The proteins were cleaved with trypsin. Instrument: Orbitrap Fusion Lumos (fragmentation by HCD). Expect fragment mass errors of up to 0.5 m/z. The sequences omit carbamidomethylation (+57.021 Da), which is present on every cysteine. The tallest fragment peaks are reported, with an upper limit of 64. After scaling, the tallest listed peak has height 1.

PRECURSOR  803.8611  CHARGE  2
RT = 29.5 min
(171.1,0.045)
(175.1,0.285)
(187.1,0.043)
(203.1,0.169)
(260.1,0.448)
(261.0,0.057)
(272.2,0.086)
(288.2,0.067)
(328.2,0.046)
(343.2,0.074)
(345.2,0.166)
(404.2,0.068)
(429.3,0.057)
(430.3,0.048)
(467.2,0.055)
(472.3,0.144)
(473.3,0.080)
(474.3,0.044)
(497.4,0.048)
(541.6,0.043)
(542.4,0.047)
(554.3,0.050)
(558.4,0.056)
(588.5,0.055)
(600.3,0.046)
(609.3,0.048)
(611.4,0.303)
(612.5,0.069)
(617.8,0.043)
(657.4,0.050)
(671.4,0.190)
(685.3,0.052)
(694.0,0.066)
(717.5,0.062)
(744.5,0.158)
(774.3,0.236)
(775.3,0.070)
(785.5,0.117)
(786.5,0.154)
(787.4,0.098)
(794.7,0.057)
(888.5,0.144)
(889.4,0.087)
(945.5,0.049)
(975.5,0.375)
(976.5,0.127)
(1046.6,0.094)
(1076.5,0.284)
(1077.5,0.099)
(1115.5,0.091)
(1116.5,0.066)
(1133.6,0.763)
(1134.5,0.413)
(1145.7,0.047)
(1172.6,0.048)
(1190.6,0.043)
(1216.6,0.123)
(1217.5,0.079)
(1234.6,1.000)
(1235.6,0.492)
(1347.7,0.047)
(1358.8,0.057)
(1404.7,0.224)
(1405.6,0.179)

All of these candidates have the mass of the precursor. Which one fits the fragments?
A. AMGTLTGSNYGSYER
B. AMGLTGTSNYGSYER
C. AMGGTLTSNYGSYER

Answer: B

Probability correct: 0.99
Assignments: 467.2 = y(3) +YER; 554.3 = y(4) +S; 611.4 = y(5) +G; 774.3 = y(6) +Y; 888.5 = y(7) +N; 975.5 = y(8) +S; 1076.5 = y(9) +T; 1133.6 = y(10) +G; 1234.6 = y(11) +T; 617.8 = y(11)^2+; 1347.7 = y(12) +L; 1404.7 = y(13) +G; 203.1 = b(2) +AM; 260.1 = b(3) +G; 474.3 = b(5) +LT; 1115.5 = y(10)-18; 1216.6 = y(11)-18; 345.2 = a(4); 175.1 = y(1) or a(2); 612.5 = y(5) M+1; 775.3 = y(6) M+1; 889.4 = y(7) M+1; 976.5 = y(8) M+1; 1077.5 = y(9) M+1; 1134.5 = y(10) M+1; 1235.6 = y(11) M+1; 1405.6 = y(13) M+1